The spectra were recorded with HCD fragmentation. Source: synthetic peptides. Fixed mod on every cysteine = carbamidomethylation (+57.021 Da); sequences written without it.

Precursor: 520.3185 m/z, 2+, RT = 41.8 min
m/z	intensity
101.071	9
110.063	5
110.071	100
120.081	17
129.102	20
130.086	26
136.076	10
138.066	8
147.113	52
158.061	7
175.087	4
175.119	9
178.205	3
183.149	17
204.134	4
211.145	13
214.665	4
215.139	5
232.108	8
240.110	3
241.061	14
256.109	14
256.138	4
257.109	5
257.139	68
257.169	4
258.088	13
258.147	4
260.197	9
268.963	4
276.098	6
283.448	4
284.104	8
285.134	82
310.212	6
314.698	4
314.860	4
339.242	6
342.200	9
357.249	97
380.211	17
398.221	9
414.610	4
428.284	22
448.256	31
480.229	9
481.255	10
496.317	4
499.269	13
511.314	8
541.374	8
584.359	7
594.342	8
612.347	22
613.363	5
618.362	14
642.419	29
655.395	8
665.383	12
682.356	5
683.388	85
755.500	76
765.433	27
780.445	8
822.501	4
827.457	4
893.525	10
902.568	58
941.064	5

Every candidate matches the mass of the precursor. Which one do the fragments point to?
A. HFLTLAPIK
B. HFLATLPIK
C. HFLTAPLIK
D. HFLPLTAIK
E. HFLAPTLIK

A fits best. Matched b and y ions stand at 16 for A, 12 for B, 11 for C, 9 for D and 9 for E.

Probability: 99%
Fragment annotation: 110.071 (immonium H), 120.081 (immonium F), 129.102 (y1-H2O), 130.086 (y1-NH3), 147.113 (y1), 183.149 (internal-PI-CO), 211.145 (internal-PI), 215.139 (internal-LT), 257.139 (a2), 260.197 (y2), 285.134 (b2), 339.242 (y3-H2O), 342.200 (b6²⁺), 357.249 (y3), 380.211 (b3-H2O), 398.221 (b3), 428.284 (y4), 481.255 (b4-H2O), 499.269 (b4), 511.314 (p-H2O²⁺), 541.374 (y5), 584.359 (a5), 594.342 (b5-H2O), 612.347 (b5), 642.419 (y6), 655.395 (a6), 665.383 (b6-H2O), 683.388 (b6), 755.500 (y7), 780.445 (b7), 893.525 (b8), 902.568 (y8)